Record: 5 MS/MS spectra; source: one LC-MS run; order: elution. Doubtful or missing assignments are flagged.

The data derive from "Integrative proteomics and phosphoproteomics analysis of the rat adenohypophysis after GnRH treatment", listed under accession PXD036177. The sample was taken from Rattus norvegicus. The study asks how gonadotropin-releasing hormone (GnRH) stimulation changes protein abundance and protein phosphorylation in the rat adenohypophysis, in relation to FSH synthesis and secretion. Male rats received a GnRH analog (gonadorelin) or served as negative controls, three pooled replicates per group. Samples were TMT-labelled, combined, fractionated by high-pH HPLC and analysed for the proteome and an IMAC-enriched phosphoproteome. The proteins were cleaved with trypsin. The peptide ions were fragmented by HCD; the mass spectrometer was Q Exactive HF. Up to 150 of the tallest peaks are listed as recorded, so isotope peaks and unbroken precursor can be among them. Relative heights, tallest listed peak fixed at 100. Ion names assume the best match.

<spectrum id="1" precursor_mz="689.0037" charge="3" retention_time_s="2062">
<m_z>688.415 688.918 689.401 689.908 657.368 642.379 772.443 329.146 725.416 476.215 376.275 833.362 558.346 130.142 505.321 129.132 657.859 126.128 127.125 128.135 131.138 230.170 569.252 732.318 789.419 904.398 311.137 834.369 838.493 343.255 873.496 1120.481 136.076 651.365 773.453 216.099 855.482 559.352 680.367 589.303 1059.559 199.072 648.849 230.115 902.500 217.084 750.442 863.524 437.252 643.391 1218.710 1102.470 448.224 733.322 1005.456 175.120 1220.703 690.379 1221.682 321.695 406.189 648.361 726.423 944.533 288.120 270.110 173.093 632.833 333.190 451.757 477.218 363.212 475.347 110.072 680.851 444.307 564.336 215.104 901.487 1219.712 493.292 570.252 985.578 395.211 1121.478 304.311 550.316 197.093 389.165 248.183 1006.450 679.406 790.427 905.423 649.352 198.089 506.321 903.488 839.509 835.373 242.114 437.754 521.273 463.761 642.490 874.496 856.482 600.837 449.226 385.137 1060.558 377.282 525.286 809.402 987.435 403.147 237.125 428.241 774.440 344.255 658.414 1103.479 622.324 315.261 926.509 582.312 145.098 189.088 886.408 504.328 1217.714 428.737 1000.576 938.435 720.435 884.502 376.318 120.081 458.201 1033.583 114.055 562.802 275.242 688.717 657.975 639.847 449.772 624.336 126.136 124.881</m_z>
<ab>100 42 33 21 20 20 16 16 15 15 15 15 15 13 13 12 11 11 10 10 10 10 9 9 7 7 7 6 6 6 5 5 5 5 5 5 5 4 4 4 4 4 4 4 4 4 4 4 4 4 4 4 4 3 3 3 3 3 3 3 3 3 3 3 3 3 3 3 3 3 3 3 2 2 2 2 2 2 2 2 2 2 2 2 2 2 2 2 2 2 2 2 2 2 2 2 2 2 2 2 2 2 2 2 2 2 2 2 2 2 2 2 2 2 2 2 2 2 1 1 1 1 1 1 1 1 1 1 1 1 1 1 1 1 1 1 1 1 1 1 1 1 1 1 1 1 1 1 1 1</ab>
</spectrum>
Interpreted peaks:
175.120  y1
406.189  y3
569.252  y4
732.318  y5
833.362  y6
904.398  y7
1005.456  y8
1120.481  y9
343.255  b1
444.307  b2
558.346  b3
772.443  b5
873.496  b6
944.533  b7
1059.559  b8
389.165  y3-17
886.408  y7-18
987.435  y8-18
1102.470  y9-18
855.482  b6-18
926.509  b7-18
315.261  a1
270.110  int. DTA-18
288.120  int. DTA
329.146  int. NVD
403.147  int. DTAD
136.076  immonium Y
230.170  cleaved tag
126.128  tag reporter
126.136  tag reporter
127.125  tag reporter
128.135  tag reporter
129.132  tag reporter
130.142  tag reporter
131.138  tag reporter
559.352  b3 M+1
570.252  y4 M+1
733.322  y5 M+1
773.453  b5 M+1
834.369  y6 M+1
835.373  y6 M+2
856.482  b6-18 M+1
874.496  b6 M+1
1006.450  y8 M+1
1060.558  b8 M+1
1103.479  y9-18 M+1
1121.478  y9 M+1
Proposed peptide: [+229.1629]-ITNVDTADTATYYC[+57.0215]AR via the M+1 peak
Estimated confidence: 99%
PTMs: a TMT 6/10/11-plex tag on the N-terminus and carbamidomethylation on C14; Calculated mass: 2062.9833 Da; Order not fixed by the main ion series: V4-D5, C14-A15

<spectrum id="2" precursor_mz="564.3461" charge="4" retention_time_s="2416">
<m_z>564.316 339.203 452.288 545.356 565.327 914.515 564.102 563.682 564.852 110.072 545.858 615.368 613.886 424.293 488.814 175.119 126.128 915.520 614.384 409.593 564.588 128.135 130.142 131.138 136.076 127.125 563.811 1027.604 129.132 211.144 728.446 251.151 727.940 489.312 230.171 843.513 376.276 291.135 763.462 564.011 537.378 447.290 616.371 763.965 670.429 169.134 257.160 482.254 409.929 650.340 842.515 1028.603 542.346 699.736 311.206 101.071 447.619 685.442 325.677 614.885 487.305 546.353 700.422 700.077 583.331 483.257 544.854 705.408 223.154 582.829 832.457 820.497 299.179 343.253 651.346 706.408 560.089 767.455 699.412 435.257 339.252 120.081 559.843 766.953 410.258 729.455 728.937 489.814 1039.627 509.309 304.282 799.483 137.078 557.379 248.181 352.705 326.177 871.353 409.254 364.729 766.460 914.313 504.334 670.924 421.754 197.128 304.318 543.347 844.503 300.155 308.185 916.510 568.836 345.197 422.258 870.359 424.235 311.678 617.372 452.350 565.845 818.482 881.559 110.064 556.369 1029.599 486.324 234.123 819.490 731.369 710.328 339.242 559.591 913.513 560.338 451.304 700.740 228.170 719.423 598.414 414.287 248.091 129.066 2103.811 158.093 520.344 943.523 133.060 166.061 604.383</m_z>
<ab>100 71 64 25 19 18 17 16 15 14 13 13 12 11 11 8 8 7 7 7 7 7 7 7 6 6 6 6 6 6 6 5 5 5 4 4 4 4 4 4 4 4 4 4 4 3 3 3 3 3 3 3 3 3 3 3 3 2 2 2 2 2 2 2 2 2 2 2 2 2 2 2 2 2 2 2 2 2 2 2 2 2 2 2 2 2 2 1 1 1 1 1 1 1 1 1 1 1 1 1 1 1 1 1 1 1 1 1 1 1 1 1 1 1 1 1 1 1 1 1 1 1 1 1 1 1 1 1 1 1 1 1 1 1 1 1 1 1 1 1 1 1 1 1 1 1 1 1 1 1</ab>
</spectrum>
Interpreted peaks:
376.276  y1
424.293  y3^2+
488.814  y4^2+
545.356  y5^2+
613.886  y6^2+
409.593  y6^3+
670.429  y7^2+
447.290  y7^3+
727.940  y8^2+
763.462  y9^2+
509.309  y9^3+
343.253  b1
487.305  b3
615.368  b4
728.446  b5
799.483  b6
914.515  b7
1027.604  b8
582.829  b9^2+
719.423  y8-17^2+
559.591  precursor-18^4+
559.843  precursor-17^4+
300.155  int. LAD
101.071  immonium Q
110.072  immonium H
230.171  cleaved tag
126.128  tag reporter
127.125  tag reporter
128.135  tag reporter
129.132  tag reporter
130.142  tag reporter
131.138  tag reporter
409.929  y6^3+ M+1
489.312  y4^2+ M+1
489.814  y4^2+ M+2
545.858  y5^2+ M+1
560.089  precursor-17^4+ M+1
560.338  precursor-17^4+ M+2
583.331  b9^2+ M+1
614.384  y6^2+ M+1
614.885  y6^2+ M+2
616.371  b4 M+1
617.372  b4 M+2
729.455  b5 M+1
763.965  y9^2+ M+1
915.520  b7 M+1
1028.603  b8 M+1
1029.599  b8 M+2
Proposed peptide: [+229.1629]-LGSQLADLHLENK[+229.1629]K[+229.1629] via the M+1 peak
Estimated confidence: 99%
PTMs: a TMT 6/10/11-plex tag on the N-terminus, a TMT 6/10/11-plex tag on K13 and a TMT 6/10/11-plex tag on K14; Calculated mass: 2252.3461 Da; Source protein: protein-ribulosamine 3-kinase (Fn3krp, F7F739); Protein's organism: Rattus norvegicus; Order not fixed by the main ion series: G2-S3, N12-K13

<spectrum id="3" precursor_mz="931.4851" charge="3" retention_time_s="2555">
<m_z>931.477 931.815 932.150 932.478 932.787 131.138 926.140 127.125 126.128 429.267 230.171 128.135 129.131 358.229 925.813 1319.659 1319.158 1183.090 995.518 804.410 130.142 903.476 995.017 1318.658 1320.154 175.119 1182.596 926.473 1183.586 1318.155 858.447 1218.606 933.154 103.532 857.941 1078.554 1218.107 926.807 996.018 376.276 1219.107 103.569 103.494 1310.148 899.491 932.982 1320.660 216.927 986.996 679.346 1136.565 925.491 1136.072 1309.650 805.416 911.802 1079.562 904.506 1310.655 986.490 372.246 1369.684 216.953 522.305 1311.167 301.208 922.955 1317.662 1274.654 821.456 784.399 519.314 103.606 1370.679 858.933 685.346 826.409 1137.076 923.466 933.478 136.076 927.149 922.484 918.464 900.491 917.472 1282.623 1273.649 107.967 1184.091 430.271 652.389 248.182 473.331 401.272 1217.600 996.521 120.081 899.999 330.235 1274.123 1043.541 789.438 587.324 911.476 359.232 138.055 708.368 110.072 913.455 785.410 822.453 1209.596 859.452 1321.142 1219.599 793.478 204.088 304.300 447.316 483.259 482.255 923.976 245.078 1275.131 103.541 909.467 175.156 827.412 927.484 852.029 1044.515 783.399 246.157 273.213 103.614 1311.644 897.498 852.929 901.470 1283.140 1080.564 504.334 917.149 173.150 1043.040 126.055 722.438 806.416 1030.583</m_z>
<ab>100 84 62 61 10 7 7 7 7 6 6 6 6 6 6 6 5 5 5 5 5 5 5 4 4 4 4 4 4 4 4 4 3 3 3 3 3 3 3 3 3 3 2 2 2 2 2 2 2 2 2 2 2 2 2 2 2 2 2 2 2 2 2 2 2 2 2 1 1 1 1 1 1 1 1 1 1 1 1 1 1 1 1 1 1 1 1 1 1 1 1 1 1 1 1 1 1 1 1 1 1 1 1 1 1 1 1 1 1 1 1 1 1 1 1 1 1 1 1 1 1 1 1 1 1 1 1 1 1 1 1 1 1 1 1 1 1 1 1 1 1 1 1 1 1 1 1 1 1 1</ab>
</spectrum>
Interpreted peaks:
175.119  y1
246.157  y2
522.305  y4
708.368  y6
821.456  y7
1078.554  y9
995.017  y15^2+
1182.596  y18^2+
1218.107  y19^2+
358.229  b1
429.267  b2
804.410  b5
857.941  b11^2+
986.490  b13^2+
1043.040  b14^2+
1136.072  b16^2+
1217.600  b17^2+
1309.650  b19^2+
1209.596  y19-17^2+
913.455  b12-17^2+
330.235  a1
401.272  a2
925.813  precursor-17^3+
931.477  precursor^3+
136.076  immonium Y
230.171  cleaved tag
126.128  tag reporter
127.125  tag reporter
128.135  tag reporter
129.131  tag reporter
130.142  tag reporter
131.138  tag reporter
359.232  b1 M+1
430.271  b2 M+1
805.416  b5 M+1
806.416  b5 M+2
822.453  y7 M+1
858.447  b11^2+ M+1
926.140  precursor-17^3+ M+1
926.473  precursor-17^3+ M+2
926.807  precursor-17^3+ M+3
931.815  precursor^3+ M+1
932.150  precursor^3+ M+2
932.478  precursor^3+ M+3
986.996  b13^2+ M+1
995.518  y15^2+ M+1
996.018  y15^2+ M+2
996.521  y15^2+ M+3
1043.541  b14^2+ M+1
1079.562  y9 M+1
1080.564  y9 M+2
1136.565  b16^2+ M+1
1137.076  b16^2+ M+2
1183.090  y18^2+ M+1
1183.586  y18^2+ M+2
1184.091  y18^2+ M+3
1218.606  y19^2+ M+1
1219.107  y19^2+ M+2
1219.599  y19^2+ M+3
1310.148  b19^2+ M+1
1310.655  b19^2+ M+2
1311.167  b19^2+ M+3
Proposed peptide: [+229.1629]-QAPYDNLNDK[+229.1629]D[-18.0106]QELGEYLAR
Estimated confidence: 45%
Also possible: [+229.1629]-QAPYDNLND[-18.0106]K[+229.1629]DQELGEYLAR, probability 45%
Localization is not certain.
Source protein: Secretogranin-2 (Scg2, P10362); Protein's organism: Rattus norvegicus

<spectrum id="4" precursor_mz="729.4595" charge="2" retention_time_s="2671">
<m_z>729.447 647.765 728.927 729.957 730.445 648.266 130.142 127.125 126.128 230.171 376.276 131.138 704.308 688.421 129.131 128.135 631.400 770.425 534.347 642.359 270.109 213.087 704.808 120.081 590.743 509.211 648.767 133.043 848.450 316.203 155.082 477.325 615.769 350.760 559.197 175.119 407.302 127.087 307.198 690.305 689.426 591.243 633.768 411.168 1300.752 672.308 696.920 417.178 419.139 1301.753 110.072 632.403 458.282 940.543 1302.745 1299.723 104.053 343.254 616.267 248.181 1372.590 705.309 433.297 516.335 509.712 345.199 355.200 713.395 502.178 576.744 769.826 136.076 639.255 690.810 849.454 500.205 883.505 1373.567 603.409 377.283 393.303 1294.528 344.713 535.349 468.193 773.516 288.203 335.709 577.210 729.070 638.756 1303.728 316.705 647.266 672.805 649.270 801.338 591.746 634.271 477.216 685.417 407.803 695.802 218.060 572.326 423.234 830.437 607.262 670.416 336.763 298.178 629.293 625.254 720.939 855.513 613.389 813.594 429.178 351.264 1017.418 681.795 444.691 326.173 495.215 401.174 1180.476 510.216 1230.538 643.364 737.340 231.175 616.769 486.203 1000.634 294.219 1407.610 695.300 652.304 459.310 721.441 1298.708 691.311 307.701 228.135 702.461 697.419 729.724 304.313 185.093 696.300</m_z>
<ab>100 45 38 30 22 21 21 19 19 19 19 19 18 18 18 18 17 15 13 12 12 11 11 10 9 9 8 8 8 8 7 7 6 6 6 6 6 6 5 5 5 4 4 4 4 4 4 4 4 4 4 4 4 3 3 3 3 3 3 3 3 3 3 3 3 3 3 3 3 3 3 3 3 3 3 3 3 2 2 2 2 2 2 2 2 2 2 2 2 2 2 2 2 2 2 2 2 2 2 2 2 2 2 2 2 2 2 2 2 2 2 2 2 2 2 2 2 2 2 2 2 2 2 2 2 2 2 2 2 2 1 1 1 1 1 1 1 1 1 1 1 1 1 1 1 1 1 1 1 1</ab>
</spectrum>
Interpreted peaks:
376.276  y1
433.297  y2
603.409  y4
702.461  y5
773.516  y6
1000.634  y8
343.254  b1
458.282  b2
572.326  b3
685.417  b4
855.513  b6
720.939  precursor-17^2+
230.171  cleaved tag
126.128  tag reporter
127.125  tag reporter
128.135  tag reporter
129.131  tag reporter
130.142  tag reporter
131.138  tag reporter
231.175  cleaved tag M+1
377.283  y1 M+1
721.441  precursor-17^2+ M+1
Proposed peptide: [+229.1629]-IN[+0.9840]NIAVAVGK[+229.1629]
Estimated confidence: 60%

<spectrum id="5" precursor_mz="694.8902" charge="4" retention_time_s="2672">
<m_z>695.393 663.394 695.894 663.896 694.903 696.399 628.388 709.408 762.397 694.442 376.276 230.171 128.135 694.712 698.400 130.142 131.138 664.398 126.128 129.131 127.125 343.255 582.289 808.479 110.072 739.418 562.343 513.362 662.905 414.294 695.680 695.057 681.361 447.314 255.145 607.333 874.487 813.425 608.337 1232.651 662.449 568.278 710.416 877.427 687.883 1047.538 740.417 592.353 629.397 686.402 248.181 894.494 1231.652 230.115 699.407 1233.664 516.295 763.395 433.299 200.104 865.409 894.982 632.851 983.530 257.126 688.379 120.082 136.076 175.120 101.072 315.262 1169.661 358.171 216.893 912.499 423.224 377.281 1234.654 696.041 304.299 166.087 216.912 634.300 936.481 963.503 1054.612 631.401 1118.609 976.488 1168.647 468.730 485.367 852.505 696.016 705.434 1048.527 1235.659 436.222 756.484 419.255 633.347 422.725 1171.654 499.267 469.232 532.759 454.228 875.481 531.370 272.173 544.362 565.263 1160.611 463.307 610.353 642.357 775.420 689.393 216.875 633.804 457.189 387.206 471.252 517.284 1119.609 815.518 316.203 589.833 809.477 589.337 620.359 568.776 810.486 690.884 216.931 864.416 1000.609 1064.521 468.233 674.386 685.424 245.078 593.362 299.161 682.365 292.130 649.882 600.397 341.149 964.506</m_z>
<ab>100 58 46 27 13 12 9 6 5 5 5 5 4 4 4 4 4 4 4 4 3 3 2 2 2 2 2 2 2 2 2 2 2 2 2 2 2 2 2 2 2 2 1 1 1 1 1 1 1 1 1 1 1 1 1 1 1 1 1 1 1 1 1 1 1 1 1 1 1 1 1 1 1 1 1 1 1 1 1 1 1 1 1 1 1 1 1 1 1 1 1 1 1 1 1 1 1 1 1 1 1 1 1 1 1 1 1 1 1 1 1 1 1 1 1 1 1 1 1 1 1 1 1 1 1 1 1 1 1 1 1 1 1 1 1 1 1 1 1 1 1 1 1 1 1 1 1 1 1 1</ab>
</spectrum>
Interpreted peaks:
376.276  y1
463.307  y2
592.353  y3
739.418  y4
852.505  y5
423.224  y8^3+
894.982  y13^2+
516.295  b3
894.494  b12^2+
642.357  b13^3+
499.267  b3-17
110.072  immonium H
120.082  immonium F
136.076  immonium Y
230.171  cleaved tag
126.128  tag reporter
127.125  tag reporter
128.135  tag reporter
129.131  tag reporter
130.142  tag reporter
131.138  tag reporter
377.281  y1 M+1
593.362  y3 M+1
740.417  y4 M+1
Proposed peptide: [+229.1629]-TANK[+229.1629]DHLVTAYN[+0.9840]HLFESK[+229.1629]
Estimated confidence: 40%
Also possible: [+229.1629]-TAN[+0.9840]K[+229.1629]DHLVTAYNHLFESK[+229.1629], probability 20%; [+229.1629]-TANK[+229.1629]DHLVTAYNHLFESK[+229.1629] via the M+1 peak, probability 5%